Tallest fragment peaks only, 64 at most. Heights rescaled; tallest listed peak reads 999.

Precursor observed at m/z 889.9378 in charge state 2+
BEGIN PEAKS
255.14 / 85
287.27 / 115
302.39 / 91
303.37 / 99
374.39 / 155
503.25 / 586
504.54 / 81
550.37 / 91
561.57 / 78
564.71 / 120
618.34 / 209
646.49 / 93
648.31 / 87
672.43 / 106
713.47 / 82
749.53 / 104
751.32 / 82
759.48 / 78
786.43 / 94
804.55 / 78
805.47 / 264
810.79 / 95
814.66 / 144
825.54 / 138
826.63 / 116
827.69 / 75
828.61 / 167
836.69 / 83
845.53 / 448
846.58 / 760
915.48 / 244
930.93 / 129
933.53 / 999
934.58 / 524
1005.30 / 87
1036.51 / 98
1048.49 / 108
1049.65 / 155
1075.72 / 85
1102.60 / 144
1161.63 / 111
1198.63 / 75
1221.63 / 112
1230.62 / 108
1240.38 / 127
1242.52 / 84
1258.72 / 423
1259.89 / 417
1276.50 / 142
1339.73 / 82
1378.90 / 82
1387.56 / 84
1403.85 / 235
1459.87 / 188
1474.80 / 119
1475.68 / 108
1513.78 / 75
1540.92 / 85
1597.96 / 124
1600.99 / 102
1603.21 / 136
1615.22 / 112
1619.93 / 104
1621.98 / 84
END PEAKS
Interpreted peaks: 303.37 [y2], 503.25 [y4], 804.55 [y7], 933.53 [y8], 1048.49 [y9], 846.58 [b5], 1276.50 [b9], 786.43 [y7-18], 915.48 [y8-18], 713.47 [b4-18], 828.61 [b5-18], 1258.72 [b9-18], 374.39 [y3 or y6^2], 618.34 [y5 or b3], 1161.63 [y10 or b8], 1387.56 [y12 or b10-18], 934.58 [y8 M+1], 1259.89 [b9-18 M+1]
Top hit: (+304.21)-SIP(+15.99)LDEGEDEAQR
Match confidence: long shot, 35%
Observed mass: 1777.861 Da

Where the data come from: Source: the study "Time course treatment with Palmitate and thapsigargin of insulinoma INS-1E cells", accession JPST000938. The material is from Rattus rattus. Digestion protease: trypsin. Instrument used: LTQ Orbitrap Velos. Fragmentation used: CID. MS2 resolution: low (0.5 m/z tolerance).